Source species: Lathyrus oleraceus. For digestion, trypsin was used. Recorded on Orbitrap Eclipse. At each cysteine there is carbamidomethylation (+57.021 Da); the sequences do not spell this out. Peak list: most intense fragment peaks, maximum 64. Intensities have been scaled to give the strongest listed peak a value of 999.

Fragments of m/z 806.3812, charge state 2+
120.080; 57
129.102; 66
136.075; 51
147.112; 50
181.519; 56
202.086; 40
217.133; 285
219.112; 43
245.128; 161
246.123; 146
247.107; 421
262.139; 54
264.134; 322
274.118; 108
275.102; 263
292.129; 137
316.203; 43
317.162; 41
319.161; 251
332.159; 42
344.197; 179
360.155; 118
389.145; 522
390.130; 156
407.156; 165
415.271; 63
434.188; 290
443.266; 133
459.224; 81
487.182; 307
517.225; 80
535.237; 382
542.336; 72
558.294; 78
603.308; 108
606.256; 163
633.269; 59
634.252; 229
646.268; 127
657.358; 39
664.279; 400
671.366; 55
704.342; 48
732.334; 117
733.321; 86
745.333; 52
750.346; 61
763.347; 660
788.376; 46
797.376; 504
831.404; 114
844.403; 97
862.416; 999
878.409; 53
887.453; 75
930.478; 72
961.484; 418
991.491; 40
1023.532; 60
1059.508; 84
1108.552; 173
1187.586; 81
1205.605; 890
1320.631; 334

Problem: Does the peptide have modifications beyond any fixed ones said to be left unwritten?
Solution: Yes, the peptide bears deamidation on N11.

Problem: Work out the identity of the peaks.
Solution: imm(F) (120.080), y1-H2O (129.102), imm(Y) (136.075), y1 (147.112), internal-PF-CO (217.133), internal-PF (245.128), y2 (262.139), a2 (264.134), b2-H2O (274.118), b2-NH3 (275.102), b2 (292.129), y3 (319.161), internal-PFV (344.197), internal-DPF (360.155), b3-H2O (389.145), b3-NH3 (390.130), b3 (407.156), y4 (434.188), internal-PFVV (443.266), internal-DPFV (459.224), b4-NH3 (487.182), y5-H2O (517.225), y5 (535.237), internal-PFVVV (542.336), y11++ (603.308), b5-H2O (633.269), b5-NH3 (634.252), y6-H2O (646.268), y6 (664.279), b6-H2O (732.334), b6-NH3 (733.321), y7-H2O (745.333), b6 (750.346), y7 (763.347), p-H2O++ (797.376), b7-H2O (831.404), y8-H2O (844.403), y8 (862.416), b8-H2O (930.478), y9 (961.484), b9-H2O (1059.508), y10 (1108.552), y11-H2O (1187.586), y11 (1205.605), y12 (1320.631)

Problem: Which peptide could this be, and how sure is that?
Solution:
1) QYDPFVVVETN[+0.9840]GDK | very high

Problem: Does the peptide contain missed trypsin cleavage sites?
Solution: No missed cleavages.

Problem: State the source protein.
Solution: SOUL heme-binding family protein (KIW84_010657, A0A9D5BA31, Pisum sativum), residues 236 to 249.